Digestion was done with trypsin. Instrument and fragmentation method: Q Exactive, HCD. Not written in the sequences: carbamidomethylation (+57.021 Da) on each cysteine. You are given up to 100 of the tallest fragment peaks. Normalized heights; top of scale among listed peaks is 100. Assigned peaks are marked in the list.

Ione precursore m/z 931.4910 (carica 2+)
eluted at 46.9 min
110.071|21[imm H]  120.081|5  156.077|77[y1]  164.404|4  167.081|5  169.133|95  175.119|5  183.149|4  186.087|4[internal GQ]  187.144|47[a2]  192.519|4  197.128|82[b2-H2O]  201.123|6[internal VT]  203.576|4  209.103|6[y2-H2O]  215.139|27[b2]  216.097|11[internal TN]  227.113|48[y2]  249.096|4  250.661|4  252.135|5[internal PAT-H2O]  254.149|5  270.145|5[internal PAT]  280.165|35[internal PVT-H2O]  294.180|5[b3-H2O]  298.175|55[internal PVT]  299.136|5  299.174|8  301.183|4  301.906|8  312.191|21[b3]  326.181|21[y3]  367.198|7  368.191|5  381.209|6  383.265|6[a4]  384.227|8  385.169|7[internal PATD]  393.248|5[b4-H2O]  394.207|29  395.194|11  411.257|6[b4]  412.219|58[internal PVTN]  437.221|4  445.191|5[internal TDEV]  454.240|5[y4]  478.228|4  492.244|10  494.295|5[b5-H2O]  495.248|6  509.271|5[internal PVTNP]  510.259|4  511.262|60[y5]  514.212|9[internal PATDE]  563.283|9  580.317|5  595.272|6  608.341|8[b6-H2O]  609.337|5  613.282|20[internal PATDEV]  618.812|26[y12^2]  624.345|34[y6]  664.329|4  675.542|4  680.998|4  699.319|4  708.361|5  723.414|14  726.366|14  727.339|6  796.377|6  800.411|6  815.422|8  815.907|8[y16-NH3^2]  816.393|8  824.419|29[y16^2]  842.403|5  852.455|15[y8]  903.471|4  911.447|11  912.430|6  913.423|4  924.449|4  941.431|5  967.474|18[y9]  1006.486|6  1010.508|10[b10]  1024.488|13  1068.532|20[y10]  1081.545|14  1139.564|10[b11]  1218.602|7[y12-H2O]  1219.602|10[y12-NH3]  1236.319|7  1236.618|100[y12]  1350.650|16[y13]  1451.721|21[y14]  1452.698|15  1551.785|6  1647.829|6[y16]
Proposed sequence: TLPVTNPATDEVIGQVAH
Est. probability: 0.99
PTMs: none
Calculated monoisotopic mass: 1860.9581 Da
Precursor mass error: +5.0 ppm
Explained intensity: 68%
Bond coverage: 15 of 17
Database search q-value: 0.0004
Termini: one end was not made by the enzyme
Residues the ladder does not order: T1-L2, P7-A8